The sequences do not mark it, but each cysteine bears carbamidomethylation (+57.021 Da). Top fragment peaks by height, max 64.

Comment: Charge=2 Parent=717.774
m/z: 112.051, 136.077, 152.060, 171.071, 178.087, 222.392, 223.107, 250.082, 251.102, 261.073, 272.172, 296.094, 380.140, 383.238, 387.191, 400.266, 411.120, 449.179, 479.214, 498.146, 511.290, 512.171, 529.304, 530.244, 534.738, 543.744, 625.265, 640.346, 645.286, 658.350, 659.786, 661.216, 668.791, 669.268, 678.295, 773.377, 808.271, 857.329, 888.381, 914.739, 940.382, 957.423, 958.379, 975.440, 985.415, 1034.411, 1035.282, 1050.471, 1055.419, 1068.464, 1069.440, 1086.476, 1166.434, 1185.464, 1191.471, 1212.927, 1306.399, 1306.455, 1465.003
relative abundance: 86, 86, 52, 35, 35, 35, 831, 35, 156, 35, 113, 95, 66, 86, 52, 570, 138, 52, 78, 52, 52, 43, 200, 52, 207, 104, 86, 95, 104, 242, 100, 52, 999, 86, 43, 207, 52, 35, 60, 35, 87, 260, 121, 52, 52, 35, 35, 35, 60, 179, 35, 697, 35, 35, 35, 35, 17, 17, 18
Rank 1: SYES(+79.97)DDEEPRK
Confidence: near certain, 99%
Could also be: -
Modified residues: phosphorylation on S4
Theoretical neutral mass: 1433.5348 Da
Order taken from the database: S1-Y2, S4-D5, P9-K11
Peak annotations: 136.077 = imm Y | 223.107 = a(2) | 251.102 = b(2) | 380.140 = b(3) | 383.238 = y(3)-NH3 | 387.191 = y(6)++ | 400.266 = y(3) | 479.214 = y(8)-H3PO4++ | 529.304 = y(4) | 543.744 = y(9)-H3PO4++ | 625.265 = y(10)-H3PO4++ | 640.346 = y(5)-H2O | 658.350 = y(5) | 668.791 = precursor-H3PO4++ | 773.377 = y(6) | 957.423 = y(8)-H3PO4 | 1035.282 = b(8) | 1086.476 = y(9)-H3PO4 | 1166.434 = y(9)-H2O

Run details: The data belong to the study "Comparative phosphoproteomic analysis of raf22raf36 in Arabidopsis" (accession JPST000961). Organism of origin: Arabidopsis thaliana. Cleaved with trypsin. Instrument of acquisition: TripleTOF 5600.